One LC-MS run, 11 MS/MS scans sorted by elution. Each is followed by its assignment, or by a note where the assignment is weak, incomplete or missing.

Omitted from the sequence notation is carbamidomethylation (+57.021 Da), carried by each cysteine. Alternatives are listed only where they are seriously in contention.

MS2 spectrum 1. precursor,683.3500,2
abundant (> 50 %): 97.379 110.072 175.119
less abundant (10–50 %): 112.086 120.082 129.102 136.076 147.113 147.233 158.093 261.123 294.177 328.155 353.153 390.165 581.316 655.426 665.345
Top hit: none found
Observed mass: 1364.685 Da

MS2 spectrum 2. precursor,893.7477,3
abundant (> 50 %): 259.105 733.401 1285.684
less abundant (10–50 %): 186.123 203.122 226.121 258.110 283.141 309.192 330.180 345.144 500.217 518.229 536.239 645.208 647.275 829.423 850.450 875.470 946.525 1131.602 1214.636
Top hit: not identified
Observed mass: 2678.221 Da

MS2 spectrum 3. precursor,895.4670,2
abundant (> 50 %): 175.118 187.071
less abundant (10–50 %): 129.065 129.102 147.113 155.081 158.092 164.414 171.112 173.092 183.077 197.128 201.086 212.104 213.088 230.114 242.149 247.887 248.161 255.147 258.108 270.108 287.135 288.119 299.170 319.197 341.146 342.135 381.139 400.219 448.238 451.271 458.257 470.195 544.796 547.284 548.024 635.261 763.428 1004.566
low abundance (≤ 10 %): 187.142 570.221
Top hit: EAGETQAVLQTTIEATK, 0.95
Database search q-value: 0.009 | Protein match: Uncharacterized protein (CHLRE_06g308000v5, A0A2K3DRH4) | Observed mass: 1788.919 Da
Ion assignments: 129.102 (y1-H2O), 147.113 (y1), 173.092 (a2), 183.077 (b2-H2O), 201.086 (b2), 230.114 (a3), 248.161 (y2), 258.108 (b3), 270.108 (int. GET-H2O), 288.119 (int. GET), 299.170 (int. QAV), 319.197 (y3), 400.219 (int. TQAV), 448.238 (y4), 470.195 (b5-H2O), 763.428 (y7), 1004.566 (y9)

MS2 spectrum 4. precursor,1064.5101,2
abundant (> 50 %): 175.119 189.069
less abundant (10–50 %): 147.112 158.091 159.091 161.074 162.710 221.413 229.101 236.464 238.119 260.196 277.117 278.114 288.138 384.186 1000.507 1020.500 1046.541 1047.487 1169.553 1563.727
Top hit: GMVFEEMQRPGTPMYNIK, 0.85
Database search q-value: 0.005 | Protein match: Elongation factor Tu, chloroplastic (CHLRE_12g516200v5, A8JHX9) | Observed mass: 2127.006 Da
Ion assignments: 147.112 (y1), 161.074 (a2), 189.069 (b2), 260.196 (y2), 288.138 (b3)

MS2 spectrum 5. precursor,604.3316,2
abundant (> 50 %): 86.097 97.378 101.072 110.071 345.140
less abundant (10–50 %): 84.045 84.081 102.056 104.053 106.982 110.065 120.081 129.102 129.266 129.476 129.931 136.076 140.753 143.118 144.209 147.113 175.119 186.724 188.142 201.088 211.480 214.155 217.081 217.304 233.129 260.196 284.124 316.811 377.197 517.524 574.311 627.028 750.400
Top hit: unidentified
Observed mass: 1206.649 Da

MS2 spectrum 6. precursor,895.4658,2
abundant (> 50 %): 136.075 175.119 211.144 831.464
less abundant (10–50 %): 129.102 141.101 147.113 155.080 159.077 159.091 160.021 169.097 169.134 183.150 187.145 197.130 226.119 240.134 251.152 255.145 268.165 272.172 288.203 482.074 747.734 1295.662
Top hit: no reliable match
Observed mass: 1788.917 Da

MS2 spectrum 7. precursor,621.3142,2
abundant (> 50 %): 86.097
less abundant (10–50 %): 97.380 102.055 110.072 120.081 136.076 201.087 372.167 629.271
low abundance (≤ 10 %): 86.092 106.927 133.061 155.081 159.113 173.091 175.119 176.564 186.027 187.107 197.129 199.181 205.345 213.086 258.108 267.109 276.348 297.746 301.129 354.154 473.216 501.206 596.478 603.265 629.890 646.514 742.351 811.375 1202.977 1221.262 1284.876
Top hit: unassigned
Observed mass: 1240.614 Da

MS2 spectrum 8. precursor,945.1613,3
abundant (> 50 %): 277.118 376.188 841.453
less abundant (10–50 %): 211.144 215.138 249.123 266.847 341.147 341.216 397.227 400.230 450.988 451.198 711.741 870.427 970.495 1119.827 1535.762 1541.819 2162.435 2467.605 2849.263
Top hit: unknown
Observed mass: 2832.462 Da

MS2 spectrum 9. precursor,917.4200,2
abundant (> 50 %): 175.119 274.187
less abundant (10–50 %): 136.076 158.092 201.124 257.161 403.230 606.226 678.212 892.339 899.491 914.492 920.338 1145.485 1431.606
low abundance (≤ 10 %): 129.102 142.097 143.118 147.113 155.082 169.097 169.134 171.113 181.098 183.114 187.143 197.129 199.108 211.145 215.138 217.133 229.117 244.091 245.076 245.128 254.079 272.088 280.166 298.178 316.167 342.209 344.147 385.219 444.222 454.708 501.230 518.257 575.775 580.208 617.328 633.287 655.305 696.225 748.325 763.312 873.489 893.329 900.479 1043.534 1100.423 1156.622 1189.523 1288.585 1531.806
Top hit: none found
Observed mass: 1832.825 Da

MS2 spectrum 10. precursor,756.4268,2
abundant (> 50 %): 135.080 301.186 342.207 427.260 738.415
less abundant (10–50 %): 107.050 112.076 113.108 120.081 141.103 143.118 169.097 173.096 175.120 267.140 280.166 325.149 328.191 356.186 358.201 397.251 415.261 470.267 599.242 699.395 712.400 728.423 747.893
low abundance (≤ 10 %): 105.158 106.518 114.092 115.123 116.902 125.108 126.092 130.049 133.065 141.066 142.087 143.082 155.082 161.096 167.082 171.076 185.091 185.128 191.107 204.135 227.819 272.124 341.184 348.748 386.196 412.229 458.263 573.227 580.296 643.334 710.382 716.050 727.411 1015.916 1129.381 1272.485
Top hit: no reliable match
Observed mass: 1510.839 Da

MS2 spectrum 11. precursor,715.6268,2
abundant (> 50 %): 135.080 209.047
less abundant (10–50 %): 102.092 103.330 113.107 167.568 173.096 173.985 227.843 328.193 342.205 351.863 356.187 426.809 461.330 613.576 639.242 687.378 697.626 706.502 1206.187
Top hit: no reliable match
Observed mass: 1429.239 Da

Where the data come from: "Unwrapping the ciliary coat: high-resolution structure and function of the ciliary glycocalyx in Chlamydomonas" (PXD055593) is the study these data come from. Sample origin: Chlamydomonas reinhardtii. Protease used: trypsin. Instrument: Q Exactive HF (fragmentation by HCD).